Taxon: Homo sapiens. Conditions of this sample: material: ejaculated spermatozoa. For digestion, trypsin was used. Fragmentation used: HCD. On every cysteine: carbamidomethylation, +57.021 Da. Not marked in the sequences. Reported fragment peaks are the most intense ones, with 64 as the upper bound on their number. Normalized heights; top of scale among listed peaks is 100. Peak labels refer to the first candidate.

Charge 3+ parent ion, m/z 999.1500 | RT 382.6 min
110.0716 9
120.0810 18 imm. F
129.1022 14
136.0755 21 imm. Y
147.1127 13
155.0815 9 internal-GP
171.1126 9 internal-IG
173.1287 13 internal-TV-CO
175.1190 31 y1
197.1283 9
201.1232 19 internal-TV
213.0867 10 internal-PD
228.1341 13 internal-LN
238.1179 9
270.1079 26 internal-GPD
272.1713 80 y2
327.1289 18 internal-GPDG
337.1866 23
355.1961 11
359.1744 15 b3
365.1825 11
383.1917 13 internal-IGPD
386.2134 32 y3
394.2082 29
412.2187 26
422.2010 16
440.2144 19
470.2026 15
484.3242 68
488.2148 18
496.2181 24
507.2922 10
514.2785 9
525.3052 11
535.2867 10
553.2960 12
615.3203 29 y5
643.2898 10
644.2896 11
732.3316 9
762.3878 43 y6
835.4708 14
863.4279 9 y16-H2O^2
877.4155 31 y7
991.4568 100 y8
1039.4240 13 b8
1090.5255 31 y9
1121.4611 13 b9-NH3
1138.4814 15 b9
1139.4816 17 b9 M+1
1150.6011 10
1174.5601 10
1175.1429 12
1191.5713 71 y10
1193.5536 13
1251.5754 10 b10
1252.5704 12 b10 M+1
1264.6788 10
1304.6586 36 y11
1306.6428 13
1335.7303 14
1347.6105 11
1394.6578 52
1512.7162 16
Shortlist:
  MLNYMEQEVIGPDGIITVNDFTQNPR at M+1: highly likely
Elemental formula: C130H204N34O43S2
Calculated mass: 2993.4263 Da
Intensity explained: 57%
Cleavages seen: 14 of 25
Species: Homo sapiens
Residues whose order the peaks leave open: M1-N3, Y4-E8, G11-I15, T22-Q23